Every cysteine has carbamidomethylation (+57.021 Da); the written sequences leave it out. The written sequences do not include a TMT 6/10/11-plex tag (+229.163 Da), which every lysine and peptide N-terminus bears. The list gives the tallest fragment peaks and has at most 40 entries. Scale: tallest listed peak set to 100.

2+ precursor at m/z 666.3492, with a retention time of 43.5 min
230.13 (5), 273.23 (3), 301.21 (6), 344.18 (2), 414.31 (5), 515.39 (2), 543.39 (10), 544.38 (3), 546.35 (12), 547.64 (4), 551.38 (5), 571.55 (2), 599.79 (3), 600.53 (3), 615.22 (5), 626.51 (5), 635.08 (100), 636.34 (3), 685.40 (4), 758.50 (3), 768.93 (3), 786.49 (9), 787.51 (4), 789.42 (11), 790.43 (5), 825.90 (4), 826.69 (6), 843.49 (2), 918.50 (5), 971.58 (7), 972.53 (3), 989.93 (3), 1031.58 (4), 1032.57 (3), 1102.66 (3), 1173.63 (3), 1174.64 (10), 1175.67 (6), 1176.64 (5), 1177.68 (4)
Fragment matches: 546.35: y4; 789.42: y7 +GGE; 918.50: y8 +E; 1031.58: y9 +L; 301.21: b1 +A; 414.31: b2 +L; 543.39: b3 +E; 600.53: b4 +G; 786.49: b6 +GE; 843.49: b7 +G; 971.58: b8 +Q; 344.18: y2-NH3; 273.23: a1; 515.39: a3; 758.50: a6; 544.38: b3 M+1; 787.51: b6 M+1; 790.43: y7 M+1; 972.53: b8 M+1; 1032.57: y9 M+1
Call: ALEGGEGQWR, firm
Formula: C55[13C]4H91N16[15N]O18 | Monoisotopic mass: 1330.6833 Da | Precursor error: +0.4 ppm | Cleavages seen: 7 of 9 | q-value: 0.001 | Source protein: Uncharacterized protein (PCAL00307_LOCUS5889, A0A7S3ZQ83) | Observed mass: 1330.684 Da | Residues the ladder does not order: G5-E6, W9-R10

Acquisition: In terms of species, the sample is from Pelagomonas calceolata. Proteins were subjected to digestion with trypsin. Acquired on LTQ Orbitrap Velos with CID. The fragment scans are low resolution (about ±0.5 m/z).